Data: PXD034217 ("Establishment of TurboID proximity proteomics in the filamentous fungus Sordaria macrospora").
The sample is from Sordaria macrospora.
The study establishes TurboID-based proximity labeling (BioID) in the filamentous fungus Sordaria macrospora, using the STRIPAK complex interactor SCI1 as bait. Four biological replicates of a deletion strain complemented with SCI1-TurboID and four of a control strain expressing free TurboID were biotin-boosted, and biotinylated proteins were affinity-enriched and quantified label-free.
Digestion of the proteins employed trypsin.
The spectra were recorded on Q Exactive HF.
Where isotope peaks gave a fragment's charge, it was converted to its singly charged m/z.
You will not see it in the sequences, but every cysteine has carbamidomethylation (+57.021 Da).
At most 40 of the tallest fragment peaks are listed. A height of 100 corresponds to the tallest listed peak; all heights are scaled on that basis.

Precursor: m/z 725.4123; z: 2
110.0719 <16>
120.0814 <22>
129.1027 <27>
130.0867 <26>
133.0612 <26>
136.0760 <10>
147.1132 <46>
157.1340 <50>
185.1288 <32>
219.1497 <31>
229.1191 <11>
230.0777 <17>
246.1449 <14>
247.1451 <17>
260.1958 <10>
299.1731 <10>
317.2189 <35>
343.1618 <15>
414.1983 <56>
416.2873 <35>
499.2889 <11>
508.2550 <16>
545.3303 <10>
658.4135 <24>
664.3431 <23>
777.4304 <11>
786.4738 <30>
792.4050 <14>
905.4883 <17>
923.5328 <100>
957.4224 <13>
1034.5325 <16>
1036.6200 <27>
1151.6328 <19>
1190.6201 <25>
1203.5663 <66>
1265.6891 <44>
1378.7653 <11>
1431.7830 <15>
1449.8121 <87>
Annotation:
| m/z | ion |
|---|---|
| 147.1132 | y1 |
| 260.1958 | y2 |
| 317.2189 | y3 |
| 416.2873 | y4 |
| 545.3303 | y5 |
| 658.4135 | y6 |
| 786.4738 | y7 |
| 923.5328 | y8 |
| 1036.6200 | y9 |
| 1151.6328 | y10 |
| 1265.6891 | y11 |
| 1378.7653 | y12 |
| 185.1288 | b2 |
| 299.1731 | b3 |
| 414.1983 | b4 |
| 664.3431 | b6 |
| 792.4050 | b7 |
| 905.4883 | b8 |
| 1034.5325 | b9 |
| 1190.6201 | b11 |
| 129.1027 | y1-H2O |
| 130.0867 | y1-NH3 |
| 157.1340 | a2 |
| 1449.8121 | precursor |
| 229.1191 | internal-DI |
| 230.0777 | internal-ND |
| 343.1618 | internal-LND |
| 508.2550 | internal-HQLE |
| 110.0719 | immonium H |
Hits: {"ALNDIHQLEVGIK": 0.90}
Chemical formula: C64H108N18O20
Theoretical neutral mass: 1448.7987 Da
Error: +7.8 ppm
Intensity explained: 78%
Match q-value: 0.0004
Protein match: Pyruvate carboxylase (SMACR_05967, A0A8S8ZUM7)
Position in protein: 652-664
Peptide ends: one end was not made by the enzyme